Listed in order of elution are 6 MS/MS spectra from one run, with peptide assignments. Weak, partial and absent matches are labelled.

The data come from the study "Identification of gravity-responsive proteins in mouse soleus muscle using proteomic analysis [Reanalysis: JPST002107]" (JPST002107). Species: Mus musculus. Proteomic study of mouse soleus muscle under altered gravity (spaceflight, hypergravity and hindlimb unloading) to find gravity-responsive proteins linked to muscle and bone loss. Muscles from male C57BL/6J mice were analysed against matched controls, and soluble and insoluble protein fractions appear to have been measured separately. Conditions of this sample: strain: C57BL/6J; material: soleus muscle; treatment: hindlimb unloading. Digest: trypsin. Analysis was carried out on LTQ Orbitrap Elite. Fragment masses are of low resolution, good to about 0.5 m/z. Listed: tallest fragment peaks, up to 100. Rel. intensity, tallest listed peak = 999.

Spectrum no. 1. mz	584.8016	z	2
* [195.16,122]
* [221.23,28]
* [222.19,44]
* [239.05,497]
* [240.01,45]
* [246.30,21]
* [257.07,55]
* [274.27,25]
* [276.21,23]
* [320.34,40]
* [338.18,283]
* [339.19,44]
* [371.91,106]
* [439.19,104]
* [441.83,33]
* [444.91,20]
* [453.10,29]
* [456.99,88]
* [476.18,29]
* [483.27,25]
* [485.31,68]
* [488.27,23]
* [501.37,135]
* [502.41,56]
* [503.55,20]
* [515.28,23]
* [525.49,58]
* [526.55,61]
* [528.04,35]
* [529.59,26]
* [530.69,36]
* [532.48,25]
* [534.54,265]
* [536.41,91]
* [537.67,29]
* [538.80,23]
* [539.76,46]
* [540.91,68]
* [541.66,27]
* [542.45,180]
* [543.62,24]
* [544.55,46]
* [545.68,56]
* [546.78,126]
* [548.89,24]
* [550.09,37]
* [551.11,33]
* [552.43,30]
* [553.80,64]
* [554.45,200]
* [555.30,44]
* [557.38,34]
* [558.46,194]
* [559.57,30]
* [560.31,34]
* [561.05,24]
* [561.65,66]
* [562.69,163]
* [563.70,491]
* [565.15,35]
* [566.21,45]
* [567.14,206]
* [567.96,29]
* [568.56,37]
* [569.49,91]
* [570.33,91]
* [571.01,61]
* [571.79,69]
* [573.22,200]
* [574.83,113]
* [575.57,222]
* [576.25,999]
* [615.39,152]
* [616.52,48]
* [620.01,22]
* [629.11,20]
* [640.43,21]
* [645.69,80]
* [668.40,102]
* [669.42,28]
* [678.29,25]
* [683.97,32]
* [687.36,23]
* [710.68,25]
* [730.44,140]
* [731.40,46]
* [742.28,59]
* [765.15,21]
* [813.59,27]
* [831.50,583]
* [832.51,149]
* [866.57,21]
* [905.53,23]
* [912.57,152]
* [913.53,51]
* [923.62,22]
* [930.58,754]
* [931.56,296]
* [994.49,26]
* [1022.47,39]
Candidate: THVTN(deam)NPGTVK (prob. 98%)
Molecular formula: C49H81N15O18
Matched intensity: 53%
Cleavages seen: 8 of 10
Measured neutral mass: 1167.589 Da
Fragment matches: 246.30 y2 | 501.37 y5 | 615.39 y6 | 730.44 y7 | 831.50 y8 | 930.58 y9 | 534.54 y10²⁺ | 239.05 b2 | 338.18 b3 | 439.19 b4 | 554.45 b5 | 668.40 b6 | 1022.47 b10 | 912.57 y9-H2O | 456.99 y9-H2O²⁺ | 221.23 b2-H2O | 905.53 b9-H2O | 576.25 precursor-H2O²⁺ | 502.41 y5 13C | 555.30 b5 13C | 616.52 y6 13C | 669.42 b6 13C | 731.40 y7 13C | 832.51 y8 13C | 931.56 y9 13C

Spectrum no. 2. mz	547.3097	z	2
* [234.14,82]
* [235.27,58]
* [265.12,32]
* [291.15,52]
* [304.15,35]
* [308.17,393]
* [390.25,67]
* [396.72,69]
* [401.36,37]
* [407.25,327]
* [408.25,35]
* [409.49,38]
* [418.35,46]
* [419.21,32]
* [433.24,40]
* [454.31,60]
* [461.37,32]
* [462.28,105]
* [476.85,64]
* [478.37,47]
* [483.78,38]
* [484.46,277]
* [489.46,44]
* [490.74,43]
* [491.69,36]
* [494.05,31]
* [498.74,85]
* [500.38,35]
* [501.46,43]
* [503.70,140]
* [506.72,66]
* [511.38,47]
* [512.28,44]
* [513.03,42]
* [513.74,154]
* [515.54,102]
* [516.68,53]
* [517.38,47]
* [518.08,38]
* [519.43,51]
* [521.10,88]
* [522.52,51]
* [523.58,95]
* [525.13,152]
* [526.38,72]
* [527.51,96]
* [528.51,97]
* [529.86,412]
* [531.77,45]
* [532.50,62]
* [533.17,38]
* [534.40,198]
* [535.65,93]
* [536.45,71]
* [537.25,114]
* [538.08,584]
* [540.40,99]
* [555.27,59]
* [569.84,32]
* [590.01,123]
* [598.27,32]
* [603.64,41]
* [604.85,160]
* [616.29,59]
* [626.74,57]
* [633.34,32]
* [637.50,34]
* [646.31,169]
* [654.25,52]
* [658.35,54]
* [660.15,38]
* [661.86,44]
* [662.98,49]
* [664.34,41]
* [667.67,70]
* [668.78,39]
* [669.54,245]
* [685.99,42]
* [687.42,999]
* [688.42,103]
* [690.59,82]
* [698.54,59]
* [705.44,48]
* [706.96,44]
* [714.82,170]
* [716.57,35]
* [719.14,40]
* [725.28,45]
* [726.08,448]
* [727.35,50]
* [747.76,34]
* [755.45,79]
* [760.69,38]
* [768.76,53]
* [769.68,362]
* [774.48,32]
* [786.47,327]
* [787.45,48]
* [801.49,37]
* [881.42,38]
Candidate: LH(cam)VPTSQVR (prob. 50%); else (cam)-LHVPTSQVR (prob. 15%); else something else (prob. 35%)
The site of the modification is ambiguous.
Measured neutral mass: 1092.605 Da
Fragment matches for the first candidate: 687.42 y6 | 786.47 y7 | 308.17 b2 | 407.25 b3 | 538.08 precursor-H2O²⁺ | 408.25 b3 13C | 688.42 y6 13C | 787.45 y7 13C

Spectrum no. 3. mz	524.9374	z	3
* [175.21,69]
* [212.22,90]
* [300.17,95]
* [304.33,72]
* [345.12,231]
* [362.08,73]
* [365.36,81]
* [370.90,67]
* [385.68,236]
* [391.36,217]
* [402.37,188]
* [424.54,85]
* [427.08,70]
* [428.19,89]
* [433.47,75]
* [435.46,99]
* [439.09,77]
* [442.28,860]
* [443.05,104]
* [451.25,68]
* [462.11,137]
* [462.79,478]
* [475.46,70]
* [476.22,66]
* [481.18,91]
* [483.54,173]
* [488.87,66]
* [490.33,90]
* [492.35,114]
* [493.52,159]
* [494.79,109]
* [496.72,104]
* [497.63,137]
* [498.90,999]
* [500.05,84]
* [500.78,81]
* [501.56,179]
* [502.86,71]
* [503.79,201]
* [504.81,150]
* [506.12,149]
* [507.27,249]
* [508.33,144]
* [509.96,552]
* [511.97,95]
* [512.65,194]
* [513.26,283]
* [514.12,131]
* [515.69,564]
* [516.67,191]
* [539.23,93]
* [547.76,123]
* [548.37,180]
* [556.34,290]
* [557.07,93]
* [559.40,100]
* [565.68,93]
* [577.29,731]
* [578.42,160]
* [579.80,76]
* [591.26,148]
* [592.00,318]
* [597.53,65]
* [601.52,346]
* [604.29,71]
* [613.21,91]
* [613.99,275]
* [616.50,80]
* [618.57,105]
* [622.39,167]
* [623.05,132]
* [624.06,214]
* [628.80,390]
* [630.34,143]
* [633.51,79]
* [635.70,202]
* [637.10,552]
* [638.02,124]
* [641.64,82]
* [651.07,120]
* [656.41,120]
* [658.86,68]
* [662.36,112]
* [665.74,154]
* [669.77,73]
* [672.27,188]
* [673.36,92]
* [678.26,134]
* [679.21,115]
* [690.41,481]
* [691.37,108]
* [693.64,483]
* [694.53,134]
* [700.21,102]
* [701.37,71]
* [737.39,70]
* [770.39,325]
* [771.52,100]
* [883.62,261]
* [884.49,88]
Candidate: (cam)-RVAEQELLDASER (prob. 60%); else RVAE(cam)QELLDASER (prob. 15%); else something else (prob. 25%)
The site of the modification is ambiguous.
Measured neutral mass: 1571.790 Da
Fragment matches for the first candidate: 175.21 y1 | 304.33 y2 | 391.36 y3 | 462.11 y4 | 577.29 y5 | 690.41 y6 | 402.37 y7²⁺ | 513.26 b4 | 770.39 b6 | 385.68 b6²⁺ | 883.62 b7 | 442.28 b7²⁺ | 498.90 b8²⁺ | 556.34 b9²⁺ | 592.00 b10²⁺ | 635.70 b11²⁺ | 700.21 b12²⁺ | 433.47 b7-H2O²⁺ | 514.12 b4 13C | 578.42 y5 13C | 691.37 y6 13C | 771.52 b6 13C | 884.49 b7 13C

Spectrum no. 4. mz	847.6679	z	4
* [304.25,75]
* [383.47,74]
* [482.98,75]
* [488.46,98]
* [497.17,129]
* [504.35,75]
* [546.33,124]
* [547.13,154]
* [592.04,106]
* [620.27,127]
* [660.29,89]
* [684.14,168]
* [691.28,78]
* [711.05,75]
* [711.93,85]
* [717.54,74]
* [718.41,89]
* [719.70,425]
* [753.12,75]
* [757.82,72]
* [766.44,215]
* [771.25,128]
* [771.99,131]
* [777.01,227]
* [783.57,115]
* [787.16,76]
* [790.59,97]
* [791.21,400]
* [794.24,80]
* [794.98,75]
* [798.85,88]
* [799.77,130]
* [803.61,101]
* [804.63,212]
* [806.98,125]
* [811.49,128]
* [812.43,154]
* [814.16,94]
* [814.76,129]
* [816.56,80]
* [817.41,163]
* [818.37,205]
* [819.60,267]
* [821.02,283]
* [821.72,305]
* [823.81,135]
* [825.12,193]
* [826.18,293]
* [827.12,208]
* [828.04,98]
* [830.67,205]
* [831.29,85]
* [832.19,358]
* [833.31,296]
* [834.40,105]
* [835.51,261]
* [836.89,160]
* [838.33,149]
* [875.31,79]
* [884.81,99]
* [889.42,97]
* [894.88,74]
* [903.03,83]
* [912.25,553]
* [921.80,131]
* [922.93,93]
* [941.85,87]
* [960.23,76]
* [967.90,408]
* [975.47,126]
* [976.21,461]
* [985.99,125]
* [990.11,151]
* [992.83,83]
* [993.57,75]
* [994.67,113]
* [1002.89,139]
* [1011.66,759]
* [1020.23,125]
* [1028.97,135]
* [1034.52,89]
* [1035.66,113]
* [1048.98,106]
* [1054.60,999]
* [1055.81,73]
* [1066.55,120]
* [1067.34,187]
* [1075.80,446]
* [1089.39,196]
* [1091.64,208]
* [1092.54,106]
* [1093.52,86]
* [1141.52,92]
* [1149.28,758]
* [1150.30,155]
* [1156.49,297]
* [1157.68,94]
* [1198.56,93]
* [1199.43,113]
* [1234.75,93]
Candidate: RLLGPQNAAAVFQAQN(deam)SDVQDSPQHNPEQAR (prob. 40%); else RLLGPQNAAAVFQAQNSDVQDSPQHN(deam)PEQAR (prob. 10%); else RLLGPQNAAAVFQAQNSDVQDSPQHNPEQ(deam)AR (prob. 10%); else RLLGPQNAAAVFQAQNSDVQ(deam)DSPQHNPEQAR (prob. 5%); else something else (prob. 35%)
The site of the modification is ambiguous.
Measured neutral mass: 3386.642 Da
Fragment matches for the first candidate: 912.25 y16²⁺ | 976.21 y17²⁺ | 1011.66 y18²⁺ | 1075.80 y19²⁺ | 717.54 y19³⁺ | 1149.28 y20²⁺ | 1198.56 y21²⁺ | 383.47 b3 | 1091.64 b11 | 546.33 b11²⁺ | 684.14 b13²⁺ | 719.70 b14²⁺ | 783.57 b15²⁺ | 884.81 b17²⁺ | 1156.49 b22²⁺ | 832.19 b16-H2O²⁺ | 1092.54 b11 13C

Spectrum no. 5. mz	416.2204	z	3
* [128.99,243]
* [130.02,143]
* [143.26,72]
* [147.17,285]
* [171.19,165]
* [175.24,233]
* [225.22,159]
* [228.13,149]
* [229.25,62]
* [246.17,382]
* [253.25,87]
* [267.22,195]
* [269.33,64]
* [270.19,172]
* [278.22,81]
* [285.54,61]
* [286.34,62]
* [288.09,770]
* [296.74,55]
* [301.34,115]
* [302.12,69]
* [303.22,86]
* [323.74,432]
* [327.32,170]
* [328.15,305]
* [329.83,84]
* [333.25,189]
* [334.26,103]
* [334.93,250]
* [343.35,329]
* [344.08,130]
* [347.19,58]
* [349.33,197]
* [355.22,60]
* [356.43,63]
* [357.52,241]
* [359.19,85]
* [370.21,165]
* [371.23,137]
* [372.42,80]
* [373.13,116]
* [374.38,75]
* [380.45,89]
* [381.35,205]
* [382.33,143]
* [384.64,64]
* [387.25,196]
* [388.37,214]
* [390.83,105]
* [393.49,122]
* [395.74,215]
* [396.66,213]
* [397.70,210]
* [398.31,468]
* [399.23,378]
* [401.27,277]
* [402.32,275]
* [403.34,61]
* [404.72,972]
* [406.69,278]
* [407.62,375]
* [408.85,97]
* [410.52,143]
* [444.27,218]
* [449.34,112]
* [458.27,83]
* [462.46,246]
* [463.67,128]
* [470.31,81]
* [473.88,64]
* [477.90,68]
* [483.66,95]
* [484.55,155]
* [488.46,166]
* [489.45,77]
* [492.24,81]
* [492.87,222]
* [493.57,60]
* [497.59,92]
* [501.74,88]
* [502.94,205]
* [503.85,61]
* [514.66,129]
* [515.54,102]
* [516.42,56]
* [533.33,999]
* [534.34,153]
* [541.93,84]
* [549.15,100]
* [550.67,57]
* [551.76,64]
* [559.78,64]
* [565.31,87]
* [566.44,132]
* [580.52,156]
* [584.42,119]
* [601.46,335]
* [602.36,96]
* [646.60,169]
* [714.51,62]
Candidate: GGNKMIIE(cam)EAK (prob. 60%); else GGNKMIIEE(cam)AK (prob. 15%); else something else (prob. 25%)
The site of the modification is ambiguous.
Measured neutral mass: 1245.639 Da
Fragment matches for the first candidate: 147.17 y1 | 347.19 y3 | 533.33 y4 | 323.74 y5²⁺ | 380.45 y6²⁺ | 488.46 b5 | 601.46 b6 | 301.34 b6²⁺ | 714.51 b7 | 534.34 y4 13C | 602.36 b6 13C

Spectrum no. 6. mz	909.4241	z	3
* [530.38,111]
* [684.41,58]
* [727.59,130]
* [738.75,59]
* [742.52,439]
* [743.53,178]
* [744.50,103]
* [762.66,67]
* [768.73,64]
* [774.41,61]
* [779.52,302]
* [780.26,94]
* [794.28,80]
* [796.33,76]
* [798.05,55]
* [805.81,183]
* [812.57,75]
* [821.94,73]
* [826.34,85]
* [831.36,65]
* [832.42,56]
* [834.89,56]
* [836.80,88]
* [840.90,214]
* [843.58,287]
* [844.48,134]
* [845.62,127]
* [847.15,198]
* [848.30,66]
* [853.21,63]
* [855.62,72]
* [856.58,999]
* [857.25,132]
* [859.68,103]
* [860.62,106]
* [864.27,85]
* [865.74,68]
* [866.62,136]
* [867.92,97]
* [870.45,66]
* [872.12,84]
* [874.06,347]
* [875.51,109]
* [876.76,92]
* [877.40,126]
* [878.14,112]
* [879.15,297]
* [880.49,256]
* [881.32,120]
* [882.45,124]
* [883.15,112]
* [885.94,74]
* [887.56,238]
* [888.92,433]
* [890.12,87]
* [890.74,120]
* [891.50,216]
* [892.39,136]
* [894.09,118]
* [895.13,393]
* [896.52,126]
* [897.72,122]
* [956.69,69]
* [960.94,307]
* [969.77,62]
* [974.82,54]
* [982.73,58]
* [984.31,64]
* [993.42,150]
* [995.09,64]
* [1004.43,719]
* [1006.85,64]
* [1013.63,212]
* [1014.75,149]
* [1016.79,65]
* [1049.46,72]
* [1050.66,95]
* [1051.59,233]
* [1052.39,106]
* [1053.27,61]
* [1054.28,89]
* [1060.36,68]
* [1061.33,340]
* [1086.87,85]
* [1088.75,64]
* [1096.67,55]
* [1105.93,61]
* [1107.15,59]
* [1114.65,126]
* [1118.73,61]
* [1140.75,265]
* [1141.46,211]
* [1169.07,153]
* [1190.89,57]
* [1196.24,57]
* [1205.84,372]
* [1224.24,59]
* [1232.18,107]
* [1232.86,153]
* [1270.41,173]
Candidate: no peptide assigned
Measured neutral mass: 2725.250 Da